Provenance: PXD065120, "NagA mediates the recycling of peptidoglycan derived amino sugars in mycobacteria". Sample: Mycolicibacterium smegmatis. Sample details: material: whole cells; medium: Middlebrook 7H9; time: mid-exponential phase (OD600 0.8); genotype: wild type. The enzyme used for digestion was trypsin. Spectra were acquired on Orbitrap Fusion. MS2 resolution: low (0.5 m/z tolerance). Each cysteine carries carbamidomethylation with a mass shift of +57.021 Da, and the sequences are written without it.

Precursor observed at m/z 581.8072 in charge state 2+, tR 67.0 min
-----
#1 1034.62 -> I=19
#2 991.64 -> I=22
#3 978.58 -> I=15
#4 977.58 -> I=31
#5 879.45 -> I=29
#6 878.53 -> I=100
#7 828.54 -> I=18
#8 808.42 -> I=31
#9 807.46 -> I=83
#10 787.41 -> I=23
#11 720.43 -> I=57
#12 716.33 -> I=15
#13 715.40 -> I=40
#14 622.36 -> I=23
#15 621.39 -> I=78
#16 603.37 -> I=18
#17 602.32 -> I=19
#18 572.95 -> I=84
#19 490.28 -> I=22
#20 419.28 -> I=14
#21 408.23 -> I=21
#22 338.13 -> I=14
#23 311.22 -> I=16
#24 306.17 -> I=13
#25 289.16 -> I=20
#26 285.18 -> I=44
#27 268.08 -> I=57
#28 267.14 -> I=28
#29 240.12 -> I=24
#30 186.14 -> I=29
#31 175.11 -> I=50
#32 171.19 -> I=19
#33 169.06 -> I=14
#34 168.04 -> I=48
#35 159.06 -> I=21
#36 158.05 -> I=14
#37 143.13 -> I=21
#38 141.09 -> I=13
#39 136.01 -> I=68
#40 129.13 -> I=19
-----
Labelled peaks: y1 +R 175.11, y2 +M 306.17, y3 +I 419.28, y4 +A 490.28, y5 +M 621.39, y5^2 311.22, y6 +V 720.43, y7 +S 807.46, y8 +A 878.53, y9 +V 977.58, y10 +G 1034.62, b2 +QG 186.14, b3 +V 285.18, y2-NH3 289.16, b2-H2O 168.04, b3-H2O 267.14, b3-NH3 268.08, b4-H2O 338.13, a2 or y1-NH3 158.05, p-H2O^2 572.95, y5 13C 622.36, y7 13C 808.42, y8 13C 879.45, y9 13C 978.58
Candidate peptides:
#1 QGVASVMAIMR (firm, 99%)
Modifications: none
Formula: C48H87N15O14S2
Precursor error: +0.0 ppm
Explained intensity: 71%
Bonds covered: 10 of 10
Protein match: Choloylglycine hydrolase, putative (MSMEG_5454, A0R3F5)
Position in protein: 231-241